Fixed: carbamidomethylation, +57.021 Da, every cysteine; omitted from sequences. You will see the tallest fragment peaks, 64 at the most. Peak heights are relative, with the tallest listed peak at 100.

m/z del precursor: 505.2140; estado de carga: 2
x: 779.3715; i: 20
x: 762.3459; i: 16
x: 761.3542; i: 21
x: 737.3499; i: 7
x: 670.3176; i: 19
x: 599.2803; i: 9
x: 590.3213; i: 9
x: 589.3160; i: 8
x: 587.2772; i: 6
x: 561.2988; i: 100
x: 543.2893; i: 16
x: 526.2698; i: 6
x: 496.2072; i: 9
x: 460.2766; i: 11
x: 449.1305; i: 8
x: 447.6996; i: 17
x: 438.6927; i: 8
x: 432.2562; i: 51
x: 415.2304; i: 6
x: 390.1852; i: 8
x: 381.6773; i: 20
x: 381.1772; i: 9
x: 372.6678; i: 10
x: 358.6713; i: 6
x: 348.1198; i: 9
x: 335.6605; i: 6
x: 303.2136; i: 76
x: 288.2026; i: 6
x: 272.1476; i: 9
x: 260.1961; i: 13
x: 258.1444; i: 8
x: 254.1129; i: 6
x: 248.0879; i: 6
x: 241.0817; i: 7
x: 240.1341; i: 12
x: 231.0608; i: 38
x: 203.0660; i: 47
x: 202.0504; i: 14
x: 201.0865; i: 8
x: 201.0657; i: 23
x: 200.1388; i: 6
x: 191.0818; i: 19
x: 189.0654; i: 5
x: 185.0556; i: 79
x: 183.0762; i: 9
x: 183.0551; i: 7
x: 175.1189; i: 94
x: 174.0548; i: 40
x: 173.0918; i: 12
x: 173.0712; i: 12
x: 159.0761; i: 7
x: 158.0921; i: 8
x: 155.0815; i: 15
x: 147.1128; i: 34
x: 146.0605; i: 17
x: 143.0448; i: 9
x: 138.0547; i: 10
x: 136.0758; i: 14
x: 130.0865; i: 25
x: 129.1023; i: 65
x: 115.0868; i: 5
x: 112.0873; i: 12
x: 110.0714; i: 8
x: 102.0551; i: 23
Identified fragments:
- 175.12: y1 +R
- 303.21: y2 +K
- 432.26: y3 +E
- 561.30: y4 +E
- 779.37: y5 +W[Dioxidation]
- 390.19: y5²⁺
- 447.70: y6²⁺ +D
- 231.06: b2 +DD
- 449.13: b3 +W[Dioxidation]
- 158.09: y1-NH3
- 415.23: y3-NH3
- 543.29: y4-H2O
- 272.15: y4-H2O²⁺
- 761.35: y5-H2O
- 762.35: y5-NH3
- 381.68: y5-NH3²⁺
- 438.69: y6-H2O²⁺
- 203.07: a2
- 496.21: p-H2O²⁺
- 240.13: int. EK-H2O
- 258.14: int. EK
- 348.12: int. W[Dioxidation]E
- 102.06: imm. E
- 112.09: imm. R-NH3
Sequences that fit:
- DDW[Dioxidation]EEKR, probability 90%
Modifications: dioxidation on W3
Monoisotopic mass: 1008.4149 Da
Precursor mass error: -1.4 ppm
Share of listed intensity explained: 52%
Bond coverage: 6 of 6
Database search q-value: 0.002
Protein: Matrin-3 (MATR3, P43243)
Protein positions: 176-182
Species: Homo sapiens
Residues whose order the peaks leave open: none

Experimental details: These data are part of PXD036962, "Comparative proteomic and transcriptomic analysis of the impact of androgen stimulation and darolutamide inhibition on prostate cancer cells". Sample origin: Homo sapiens. Experimental condition: strain: VCaP; material: prostate cancer cell line. Protease for the digest: trypsin. Instrument and fragmentation method: Q Exactive Plus, HCD.